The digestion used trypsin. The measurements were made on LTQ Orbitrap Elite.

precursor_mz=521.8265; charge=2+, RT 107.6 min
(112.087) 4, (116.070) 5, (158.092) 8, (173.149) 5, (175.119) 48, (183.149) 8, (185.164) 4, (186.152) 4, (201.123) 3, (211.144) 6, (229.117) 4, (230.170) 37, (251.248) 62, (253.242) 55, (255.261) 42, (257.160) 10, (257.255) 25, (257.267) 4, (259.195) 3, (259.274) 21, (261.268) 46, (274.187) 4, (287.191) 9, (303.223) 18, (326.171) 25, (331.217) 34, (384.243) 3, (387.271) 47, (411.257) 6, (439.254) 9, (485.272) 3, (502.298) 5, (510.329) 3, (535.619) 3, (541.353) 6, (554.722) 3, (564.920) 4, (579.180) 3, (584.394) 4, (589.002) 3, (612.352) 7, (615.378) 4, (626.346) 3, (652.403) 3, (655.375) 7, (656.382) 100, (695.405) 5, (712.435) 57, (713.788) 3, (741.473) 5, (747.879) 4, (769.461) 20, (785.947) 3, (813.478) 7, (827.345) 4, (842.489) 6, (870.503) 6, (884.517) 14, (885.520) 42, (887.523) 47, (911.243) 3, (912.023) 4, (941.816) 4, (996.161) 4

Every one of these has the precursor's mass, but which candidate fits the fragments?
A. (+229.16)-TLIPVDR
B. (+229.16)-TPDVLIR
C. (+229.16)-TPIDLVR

Answer: C, (+229.16)-TPIDLVR.

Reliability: 98%
Annotated peaks:
immonium R-NH3	112.09
y1-NH3	158.09
y1	175.12
tag ion	230.17
y2-NH3	257.16
y2	274.19
a1	303.22
internal-PID	326.17
b1	331.22
y3	387.27
internal-PIDL	439.25
y4-NH3	485.27
y4	502.30
b3	541.35
y5	615.38
b4	656.38
y6-NH3	695.41
y6	712.44
a5	741.47
b5	769.46